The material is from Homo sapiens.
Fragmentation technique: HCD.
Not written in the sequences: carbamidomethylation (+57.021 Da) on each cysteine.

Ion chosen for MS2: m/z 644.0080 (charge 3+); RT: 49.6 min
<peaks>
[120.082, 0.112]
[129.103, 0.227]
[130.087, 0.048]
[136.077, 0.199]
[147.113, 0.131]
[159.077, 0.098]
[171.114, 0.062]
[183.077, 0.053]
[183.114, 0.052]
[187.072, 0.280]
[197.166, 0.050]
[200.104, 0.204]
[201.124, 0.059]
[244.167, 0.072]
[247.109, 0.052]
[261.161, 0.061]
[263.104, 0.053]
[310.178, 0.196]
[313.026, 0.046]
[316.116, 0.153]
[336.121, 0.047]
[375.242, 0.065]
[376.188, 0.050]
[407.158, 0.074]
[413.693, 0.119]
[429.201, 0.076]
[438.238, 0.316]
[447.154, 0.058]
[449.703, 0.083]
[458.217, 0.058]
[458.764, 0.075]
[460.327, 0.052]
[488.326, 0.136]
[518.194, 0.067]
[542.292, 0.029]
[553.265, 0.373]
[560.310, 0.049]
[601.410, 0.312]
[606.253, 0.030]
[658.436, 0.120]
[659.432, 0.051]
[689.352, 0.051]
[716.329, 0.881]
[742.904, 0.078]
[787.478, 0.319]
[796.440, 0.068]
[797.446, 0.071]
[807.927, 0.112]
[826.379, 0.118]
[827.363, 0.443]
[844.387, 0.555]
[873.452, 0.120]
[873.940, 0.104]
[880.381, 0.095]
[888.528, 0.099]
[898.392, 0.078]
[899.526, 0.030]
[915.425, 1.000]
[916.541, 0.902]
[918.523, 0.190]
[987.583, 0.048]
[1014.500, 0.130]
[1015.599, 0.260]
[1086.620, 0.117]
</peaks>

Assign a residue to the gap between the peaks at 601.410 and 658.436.
A difference of 57.026 is observed; it matches glycine (G), residue mass 57.021.

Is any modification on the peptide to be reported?
Negative.

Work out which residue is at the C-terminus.
K (lysine).

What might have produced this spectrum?
KVFLLGEEVAQYDGAYK
Match confidence: 99%

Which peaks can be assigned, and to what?
120.08,imm(F)
129.10,y(1)-H2O
130.09,y(1)-NH3
136.08,imm(Y)
147.11,y(1)
159.08,internal GE-CO
171.11,internal LG
187.07,internal GE
200.10,internal AQ
261.16,internal FL
310.18,y(2)
316.12,internal GEE
336.12,internal YDG
375.24,b(3)
407.16,internal QYD
413.69,y(7)-H2O 2+
429.20,internal LGEE
438.24,y(4)
449.70,y(8)-NH3 2+
458.22,y(8) 2+
458.76,b(8) 2+
488.33,b(4)
553.27,y(5)
601.41,b(5)
658.44,b(6)
716.33,y(6)
787.48,b(7)
826.38,y(7)-H2O
827.36,y(7)-NH3
844.39,y(7)
898.39,y(8)-NH3
915.43,y(8)
1014.50,y(9)
1086.62,b(10)

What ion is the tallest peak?
Ion y(8) is the peak at m/z 915.425: the last 8 residues (AQYDGAYK), charge 1+.

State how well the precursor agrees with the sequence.
The error is +7.1 ppm relative to the theoretical m/z of 644.0034.

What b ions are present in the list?
b3, b4, b5, b6, b7, b8 and b10.

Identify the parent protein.
Pyruvate dehydrogenase E1 component subunit beta, mitochondrial (PDHB, P11177), residues 52 to 68.